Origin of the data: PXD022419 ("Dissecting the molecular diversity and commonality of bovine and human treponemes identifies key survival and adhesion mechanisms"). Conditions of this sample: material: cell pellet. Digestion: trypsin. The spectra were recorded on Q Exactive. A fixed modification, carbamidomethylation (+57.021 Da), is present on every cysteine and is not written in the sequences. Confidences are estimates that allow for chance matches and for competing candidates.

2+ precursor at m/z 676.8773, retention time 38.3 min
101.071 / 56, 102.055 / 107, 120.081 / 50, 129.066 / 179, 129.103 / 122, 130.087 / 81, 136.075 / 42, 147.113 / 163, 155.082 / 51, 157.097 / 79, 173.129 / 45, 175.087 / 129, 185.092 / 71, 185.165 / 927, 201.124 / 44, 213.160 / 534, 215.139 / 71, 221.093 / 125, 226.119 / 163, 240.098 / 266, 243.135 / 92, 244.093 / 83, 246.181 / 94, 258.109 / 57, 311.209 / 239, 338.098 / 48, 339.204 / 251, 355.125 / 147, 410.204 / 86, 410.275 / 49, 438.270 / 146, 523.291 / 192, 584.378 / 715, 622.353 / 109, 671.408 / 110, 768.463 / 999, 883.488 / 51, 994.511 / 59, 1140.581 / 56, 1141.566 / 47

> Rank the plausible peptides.
VLEQDPSPGAIVK
How sure: confident, 99%
Next best: -

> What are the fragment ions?
y8 = 768.463, a2 = 185.165, y6 = 584.378, b2 = 213.160, int. EQ-H2O = 240.098, int. PGAI = 339.204, int. PSPGAI = 523.291, int. GA = 129.066, int. PGA = 226.119, y1 = 147.113, int. PGAIV = 438.270, y1-H2O = 129.103, y7 = 671.408, imm E = 102.055, y2 = 246.181, int. LE = 243.135, int. PSPGA = 410.204, int. QD = 244.093, y1-NH3 = 130.087, int. PS-CO = 157.097, int. PS = 185.092, int. LE-CO = 215.139, int. EQ = 258.109, imm Q = 101.071, y11 = 1140.581, int. PG = 155.082, y9 = 883.488

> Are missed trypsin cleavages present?
No.

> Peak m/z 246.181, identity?
Peak at m/z 246.181, assigned y2: the last 2 residues (VK), charge 1+.

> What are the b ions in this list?
b2.

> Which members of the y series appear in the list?
y1, y2, y6, y7, y8, y9 and y11.